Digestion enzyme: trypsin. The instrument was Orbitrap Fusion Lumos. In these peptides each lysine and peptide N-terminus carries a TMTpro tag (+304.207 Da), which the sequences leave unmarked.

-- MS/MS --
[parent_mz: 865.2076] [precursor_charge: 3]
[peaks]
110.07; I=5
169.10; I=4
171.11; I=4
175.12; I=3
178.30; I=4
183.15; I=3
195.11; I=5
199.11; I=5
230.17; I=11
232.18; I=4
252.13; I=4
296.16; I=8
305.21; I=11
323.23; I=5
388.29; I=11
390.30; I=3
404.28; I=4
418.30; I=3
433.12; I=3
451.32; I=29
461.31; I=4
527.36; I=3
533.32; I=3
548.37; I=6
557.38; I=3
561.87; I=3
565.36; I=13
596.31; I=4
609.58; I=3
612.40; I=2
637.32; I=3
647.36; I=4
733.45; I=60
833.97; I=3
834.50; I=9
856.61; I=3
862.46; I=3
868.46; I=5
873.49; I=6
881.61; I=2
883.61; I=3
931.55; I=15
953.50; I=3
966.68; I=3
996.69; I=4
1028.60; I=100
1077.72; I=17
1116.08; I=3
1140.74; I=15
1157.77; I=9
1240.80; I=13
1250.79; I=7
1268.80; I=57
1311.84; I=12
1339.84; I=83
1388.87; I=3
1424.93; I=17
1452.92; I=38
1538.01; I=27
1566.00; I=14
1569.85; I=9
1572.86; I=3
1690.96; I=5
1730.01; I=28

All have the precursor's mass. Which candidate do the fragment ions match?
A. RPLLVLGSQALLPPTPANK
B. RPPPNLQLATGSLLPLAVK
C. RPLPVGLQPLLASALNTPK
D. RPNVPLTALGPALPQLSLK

Selected: A, RPLLVLGSQALLPPTPANK. The b and y ion matches total 15 for A, 2 for B, 3 for C and 2 for D.

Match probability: 0.99
Peaks accounted for: 169.10 int PA, 171.11 int LG, 195.11 int PP, 199.11 int PT, 296.16 int PPT, 305.21 tag ion, 451.32 y1, 461.31 b1, 527.36 b7^2, 561.87 b8-H2O^2, 565.36 y2, 733.45 y4, 834.50 y5, 883.61 b5, 931.55 y6, 996.69 b6, 1028.60 y7, 1140.74 b8, 1240.80 a9, 1250.79 b9-H2O, 1268.80 b9, 1311.84 a10, 1339.84 b10, 1424.93 a11, 1452.92 b11, 1538.01 a12, 1566.00 b12